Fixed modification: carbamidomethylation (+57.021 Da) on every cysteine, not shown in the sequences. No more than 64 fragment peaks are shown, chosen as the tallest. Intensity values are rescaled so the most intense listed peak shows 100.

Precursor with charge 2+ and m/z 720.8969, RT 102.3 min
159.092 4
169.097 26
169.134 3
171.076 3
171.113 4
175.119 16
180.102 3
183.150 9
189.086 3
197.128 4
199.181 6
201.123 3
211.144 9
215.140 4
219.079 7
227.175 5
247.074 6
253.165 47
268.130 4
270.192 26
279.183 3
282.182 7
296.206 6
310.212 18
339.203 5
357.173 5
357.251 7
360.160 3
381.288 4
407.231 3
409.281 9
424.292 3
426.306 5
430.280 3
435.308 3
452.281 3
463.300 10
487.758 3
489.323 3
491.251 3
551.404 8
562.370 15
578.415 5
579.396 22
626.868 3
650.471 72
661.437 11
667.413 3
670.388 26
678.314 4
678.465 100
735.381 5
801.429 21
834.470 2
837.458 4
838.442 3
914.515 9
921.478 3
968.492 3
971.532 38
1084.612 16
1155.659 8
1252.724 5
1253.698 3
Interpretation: STPALGLMPGEVIR (confidence 99%)
Modified residues: none
Calculated mass: 1439.7806 Da
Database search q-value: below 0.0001
Protein's organism: Cupriavidus metallidurans
Measured neutral mass: 1439.779 Da
Order not shown by the fragments: S1-T2, P9-I13
Peak labels:
171.076  b2-18
175.119  y1
189.086  b2
268.130  b3-18
270.192  y2-18
282.182  int PAL
339.203  int PALG
357.173  b4
626.868  y12^2+
670.388  y6
801.429  y7
914.515  y8
971.532  y9
1084.612  y10
1155.659  y11
1252.724  y12

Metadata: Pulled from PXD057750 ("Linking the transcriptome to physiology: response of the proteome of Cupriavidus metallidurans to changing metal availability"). Species of origin: Cupriavidus metallidurans CH34. Cupriavidus metallidurans CH34 and its plasmid-free derivative AE104 were challenged with a toxic metal mix or starved of metals with EDTA and compared with untreated controls. Label-free bottom-up proteomics measured the proteome changes after 3 hours (1.5 cell duplications), in soluble and membrane fractions. Conditions of this sample: medium: Tris-buffered mineral salt medium with sodium gluconate. Proteins were subjected to digestion with trypsin. Data were collected with HCD fragmentation on Orbitrap Exploris 480.